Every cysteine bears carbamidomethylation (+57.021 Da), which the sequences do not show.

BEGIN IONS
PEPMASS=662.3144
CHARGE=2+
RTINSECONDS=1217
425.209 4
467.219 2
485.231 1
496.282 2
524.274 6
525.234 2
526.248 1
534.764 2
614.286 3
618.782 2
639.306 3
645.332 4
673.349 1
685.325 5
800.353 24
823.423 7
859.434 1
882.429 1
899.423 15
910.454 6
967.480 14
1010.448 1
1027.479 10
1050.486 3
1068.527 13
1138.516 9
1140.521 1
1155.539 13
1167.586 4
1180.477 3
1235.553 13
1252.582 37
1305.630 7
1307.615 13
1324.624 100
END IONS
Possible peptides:
- APQQVDAFYER (firm, 99%)
PTMs: none
Molecular formula: C59H86N16O19
Theoretical neutral mass: 1322.6255 Da
Share of listed intensity explained: 44%
Backbone bonds with an ion: 8 of 10
Measured neutral mass: 1322.614 Da
Order taken from the database: Y9-R11
Peak identities:
467.219 y3
614.286 y4
685.325 y5
800.353 y6
899.423 y7
1027.479 y8
1155.539 y9
1252.582 y10
425.209 b4
524.274 b5
639.306 b6
1010.448 y8-NH3
1138.516 y9-NH3
1235.553 y10-NH3
496.282 a5

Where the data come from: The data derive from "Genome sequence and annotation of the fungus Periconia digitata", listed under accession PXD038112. Sample organism: Periconia digitata. Sample details: strain: Y3 (CNCM I-4278); material: mycelium. Peptides were produced with trypsin as the protease. Spectra from timsTOF Pro.